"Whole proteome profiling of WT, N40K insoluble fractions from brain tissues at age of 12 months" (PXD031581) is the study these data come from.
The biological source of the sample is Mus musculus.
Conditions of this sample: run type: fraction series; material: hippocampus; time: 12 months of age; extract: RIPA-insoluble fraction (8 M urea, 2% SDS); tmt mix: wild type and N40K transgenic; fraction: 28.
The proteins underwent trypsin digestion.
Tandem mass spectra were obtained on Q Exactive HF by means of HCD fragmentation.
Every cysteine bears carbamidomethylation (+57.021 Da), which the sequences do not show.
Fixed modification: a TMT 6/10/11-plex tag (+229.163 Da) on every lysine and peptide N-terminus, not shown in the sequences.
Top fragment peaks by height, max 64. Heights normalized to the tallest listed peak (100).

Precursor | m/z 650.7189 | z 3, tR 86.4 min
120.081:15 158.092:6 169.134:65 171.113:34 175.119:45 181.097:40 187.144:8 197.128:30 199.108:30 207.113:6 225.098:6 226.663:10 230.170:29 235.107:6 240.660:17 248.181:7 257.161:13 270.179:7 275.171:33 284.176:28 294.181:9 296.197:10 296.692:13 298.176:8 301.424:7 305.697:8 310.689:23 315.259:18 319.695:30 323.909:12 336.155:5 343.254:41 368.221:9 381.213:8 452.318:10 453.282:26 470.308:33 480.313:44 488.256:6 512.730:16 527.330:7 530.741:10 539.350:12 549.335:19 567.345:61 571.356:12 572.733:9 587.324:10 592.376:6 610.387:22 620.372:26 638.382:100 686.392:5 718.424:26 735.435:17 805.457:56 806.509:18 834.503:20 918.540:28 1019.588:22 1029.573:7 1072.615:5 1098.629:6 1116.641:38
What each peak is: y1 +R (175.119), y4 +PVV (470.308), y5 +T (571.356), y6 +F (718.424), y7 +S (805.457), y8 +L (918.540), y9 +T (1019.588), y10 +P (1116.641), b1 +L (343.254), b2 +H (480.313), b2(2+) (240.660), b3 +S (567.345), b3(2+) (284.176), b4 +A (638.382), b4(2+) (319.695), b5 +P (735.435), b5(2+) (368.221), b6 +V (834.503), y1-NH3 (158.092), y2-NH3 (257.161), y4-NH3 (453.282), y10-H2O (1098.629), b3-H2O (549.335), b3-H2O(2+) (275.171), b4-H2O (620.372), b4-H2O(2+) (310.689), a1 (315.259), a2 (452.318), a3 (539.350), a4 (610.387), a6 (806.509), int(PV-CO) (169.134), int(PT-CO) (171.113), int(PT-H2O) (181.097), int(PV) (197.128), int(PT) (199.108), int(SF-CO) (207.113), int(HS) (225.098), int(SF) (235.107), int(PVP) (294.181), int(PVV) (296.197), int(VPT) (298.176), int(SFT) (336.155), imm(F) (120.081), tag ion (230.170)
Ranking:
  LHSAPVPTLSFTPVVR (very high, 99%)
PTMs: only the fixed ones; Elemental formula: C88[13C]4H149N22[15N]O23; Calculated monoisotopic mass: 1949.1301 Da; Matched intensity: 88%; Species: Mus musculus; Residues whose order the peaks leave open: P13-V15